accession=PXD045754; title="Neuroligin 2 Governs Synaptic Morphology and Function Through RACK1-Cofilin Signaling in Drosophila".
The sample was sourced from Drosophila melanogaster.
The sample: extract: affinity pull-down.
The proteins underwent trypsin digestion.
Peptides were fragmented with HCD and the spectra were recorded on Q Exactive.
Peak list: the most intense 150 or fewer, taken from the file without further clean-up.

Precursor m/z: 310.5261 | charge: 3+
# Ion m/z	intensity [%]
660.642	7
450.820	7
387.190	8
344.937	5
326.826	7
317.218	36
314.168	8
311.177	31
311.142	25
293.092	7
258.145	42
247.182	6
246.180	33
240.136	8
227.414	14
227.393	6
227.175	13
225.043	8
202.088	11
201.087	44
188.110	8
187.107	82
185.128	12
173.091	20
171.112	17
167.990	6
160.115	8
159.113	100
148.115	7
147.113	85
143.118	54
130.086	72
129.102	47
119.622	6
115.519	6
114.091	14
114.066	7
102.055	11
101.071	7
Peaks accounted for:
147.113,y1 +K
246.180,y2 +V
317.218,y3 +A
159.113,y3 2+
187.107,b2 +SV
258.145,b3 +A
387.190,b4 +E
129.102,y1-H2O
130.086,y1-NH3
240.136,b3-H2O
143.118,internal VA-CO
171.112,internal VA
173.091,internal AE-CO
185.128,internal LA
201.087,internal AE
227.175,internal LL
102.055,imm(E)
148.115,y1 M+1
188.110,b2 M+1
202.088,internal AE M+1
247.182,y2 M+1
Peptide: SVAELLAVK
ID confidence: 99%
Modified residues: none
Theoretical neutral mass: 928.5593 Da
Mass error: -3.1 ppm
Backbone bonds with an ion: 6 of 8
Protein match: Neuroligin (Nlg2, Q6NR70)
Order taken from the database: S1-V2